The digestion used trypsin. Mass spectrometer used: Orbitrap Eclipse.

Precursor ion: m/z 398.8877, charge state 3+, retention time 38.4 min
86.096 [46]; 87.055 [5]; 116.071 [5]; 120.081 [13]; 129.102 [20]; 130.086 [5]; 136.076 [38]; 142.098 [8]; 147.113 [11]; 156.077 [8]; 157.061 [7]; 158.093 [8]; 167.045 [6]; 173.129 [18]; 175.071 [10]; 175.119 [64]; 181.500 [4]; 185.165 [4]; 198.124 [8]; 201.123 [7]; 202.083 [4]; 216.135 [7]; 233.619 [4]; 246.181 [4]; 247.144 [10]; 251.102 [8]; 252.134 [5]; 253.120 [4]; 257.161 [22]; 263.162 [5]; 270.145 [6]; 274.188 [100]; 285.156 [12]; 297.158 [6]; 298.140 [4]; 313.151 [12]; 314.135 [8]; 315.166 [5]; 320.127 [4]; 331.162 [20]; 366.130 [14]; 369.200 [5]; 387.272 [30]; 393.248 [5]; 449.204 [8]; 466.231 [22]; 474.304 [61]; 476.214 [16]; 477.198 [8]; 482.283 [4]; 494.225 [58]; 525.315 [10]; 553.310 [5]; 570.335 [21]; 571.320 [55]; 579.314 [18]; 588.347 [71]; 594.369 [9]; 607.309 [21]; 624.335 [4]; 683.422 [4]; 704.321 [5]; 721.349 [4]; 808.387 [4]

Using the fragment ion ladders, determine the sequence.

The neutral mass calculated from the precursor m/z 398.8877 and charge 3+ is 1193.641 Da.

With water plus a proton (19.018) as the starting point, the y ladder from the C-terminus reads:
y1 175.119: +156.101 = R
y2 274.188: +99.069 = V
y3 387.272: +113.084 = L/I
y4 474.304: +87.032 = S
y5 588.347: +114.043 = N
End of the y ladder to MH+: 606.30 = a stretch of undetermined residues

b series from the N-terminal end, starting value H+ (1.007):
b2 216.135: +215.128 = a gap, perhaps K + S
b3 331.162: +115.027 = D
b4 494.225: +163.063 = Y
b5 607.309: +113.084 = L/I
b6 721.349: +114.040 = N
b7 808.387: +87.038 = S
Gap between the last b ion and the whole peptide (MH+, less water): 368.25 = a stretch of undetermined residues

Result: {215.128}DYLNSLVR, incomplete where a mass is shown. L stands for leucine or isoleucine, which have the same mass.

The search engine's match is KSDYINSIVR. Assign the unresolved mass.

Gap 215.128 -> KS (215.127)
Total: 1193.640 Da calculated, 1193.641 Da from the precursor.

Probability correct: 99%
Annotation:
* 86.096 = immonium L/I
* 87.055 = immonium N
* 136.076 = immonium Y
* 158.093 = y(1)-NH3
* 173.129 = int(SI-CO)
* 175.119 = y(1)
* 198.124 = b(2)-H2O
* 201.123 = int(SI)
* 202.083 = int(NS)
* 216.135 = b(2)
* 257.161 = y(2)-NH3
* 274.188 = y(2)
* 297.158 = int(INS-H2O)
* 313.151 = b(3)-H2O
* 314.135 = b(3)-NH3
* 315.166 = int(INS)
* 331.162 = b(3)
* 366.130 = int(SDY)
* 387.272 = y(3)
* 466.231 = a(4)
* 474.304 = y(4)
* 476.214 = b(4)-H2O
* 477.198 = b(4)-NH3
* 494.225 = b(4)
* 570.335 = y(5)-H2O
* 571.320 = y(5)-NH3
* 579.314 = a(5)
* 588.347 = y(5)
* 607.309 = b(5)
* 683.422 = y(6)-H2O
* 704.321 = b(6)-NH3
* 721.349 = b(6)
* 808.387 = b(7)